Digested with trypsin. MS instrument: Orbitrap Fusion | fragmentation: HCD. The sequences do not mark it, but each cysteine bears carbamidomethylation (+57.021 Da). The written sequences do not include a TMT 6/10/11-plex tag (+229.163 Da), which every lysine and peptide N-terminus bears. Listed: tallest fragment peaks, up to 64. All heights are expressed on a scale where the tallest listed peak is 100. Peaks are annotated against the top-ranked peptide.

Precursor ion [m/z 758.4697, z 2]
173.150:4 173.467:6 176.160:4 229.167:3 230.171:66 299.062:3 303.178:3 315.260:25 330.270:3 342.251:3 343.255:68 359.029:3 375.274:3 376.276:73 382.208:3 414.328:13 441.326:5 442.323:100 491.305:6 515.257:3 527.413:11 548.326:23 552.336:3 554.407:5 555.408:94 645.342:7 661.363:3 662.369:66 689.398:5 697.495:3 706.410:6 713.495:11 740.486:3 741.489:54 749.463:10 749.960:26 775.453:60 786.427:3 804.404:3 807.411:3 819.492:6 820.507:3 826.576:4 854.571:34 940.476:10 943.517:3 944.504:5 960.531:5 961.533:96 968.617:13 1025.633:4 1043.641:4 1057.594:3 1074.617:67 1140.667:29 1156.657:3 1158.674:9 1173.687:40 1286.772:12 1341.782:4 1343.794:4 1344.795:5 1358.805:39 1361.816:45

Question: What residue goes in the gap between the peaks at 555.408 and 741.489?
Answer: gap=186.081; residue=tryptophan (W); residue mass=186.079

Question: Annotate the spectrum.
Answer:
376.276: y1
491.305: y2
548.326: y3
662.369: y4
775.453: y5
961.533: y6
1074.617: y7
1173.687: y8
343.255: b1
442.323: b2
555.408: b3
741.489: b4
854.571: b5
968.617: b6
1025.633: b7
1140.667: b8
645.342: y4-NH3
943.517: y6-H2O
944.504: y6-NH3
1057.594: y7-NH3
1156.657: y8-NH3
315.260: a1
414.328: a2
527.413: a3
713.495: a4
826.576: a5
749.463: parent-H2O 2+
749.960: parent-NH3 2+
230.171: intact tag

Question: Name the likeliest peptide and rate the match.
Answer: {"LVIWINGDK": "very high"}

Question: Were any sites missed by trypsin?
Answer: No missed sites.

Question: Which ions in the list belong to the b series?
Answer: b1, b2, b3, b4, b5, b6, b7 and b8.